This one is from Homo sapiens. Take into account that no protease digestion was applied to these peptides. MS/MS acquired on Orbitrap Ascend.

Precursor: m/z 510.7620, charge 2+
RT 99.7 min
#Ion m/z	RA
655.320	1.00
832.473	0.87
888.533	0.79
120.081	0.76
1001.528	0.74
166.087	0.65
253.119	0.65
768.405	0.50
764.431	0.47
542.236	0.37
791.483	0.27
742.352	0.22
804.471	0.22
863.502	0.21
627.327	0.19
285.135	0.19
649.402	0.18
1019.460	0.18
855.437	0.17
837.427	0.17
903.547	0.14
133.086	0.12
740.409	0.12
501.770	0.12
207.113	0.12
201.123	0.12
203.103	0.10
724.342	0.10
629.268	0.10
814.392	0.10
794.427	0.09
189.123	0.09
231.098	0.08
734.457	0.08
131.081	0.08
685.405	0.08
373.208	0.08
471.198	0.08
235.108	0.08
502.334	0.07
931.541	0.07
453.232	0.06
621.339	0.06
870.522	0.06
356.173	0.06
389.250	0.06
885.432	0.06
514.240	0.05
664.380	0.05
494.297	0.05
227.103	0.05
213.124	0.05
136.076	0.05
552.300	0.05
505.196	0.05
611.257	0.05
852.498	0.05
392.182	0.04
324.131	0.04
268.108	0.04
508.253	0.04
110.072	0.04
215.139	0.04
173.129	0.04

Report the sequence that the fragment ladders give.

The 2+ precursor ion, m/z 510.7620, has neutral mass 1019.509 Da.

b ladder, read from the N-terminal end, beginning with a proton (1.007):
b2 285.135: +284.128 = a gap that fits F + H (order open)
b3 356.173: +71.038 = A
b4 471.198: +115.025 = D
b5 542.236: +71.038 = A
b6 655.320: +113.084 = L/I
b7 768.405: +113.085 = L/I
b8 855.437: +87.032 = S
Final b -> MH+ less water: 147.07 = F

Result: (284.128 Da)ADALLSF, incomplete where a mass is shown. Leu and Ile weigh the same, so both are written L.

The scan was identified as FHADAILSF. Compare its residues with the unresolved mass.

284.128 = FH (calculated 284.127)
Total: 1019.508 Da calculated, 1019.509 Da from the precursor.

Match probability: 99%
Fragment annotation: y1 at 166.087, y2 at 253.119, b2 at 285.135, b3 at 356.173, b4 at 471.198, b5 at 542.236, b6 at 655.320, b7 at 768.405, b8 at 855.437, y2-H2O at 235.108, b8-H2O at 837.427, a5 at 514.240, a6 at 627.327, a7 at 740.409, int(HAD) at 324.131, imm. H at 110.072, imm. F at 120.081
Likely also present: APAKLFGFVA [z=2] - y2 at 189.123, b7 at 685.405, b8 at 832.473, y8 at 852.498, b9 at 931.541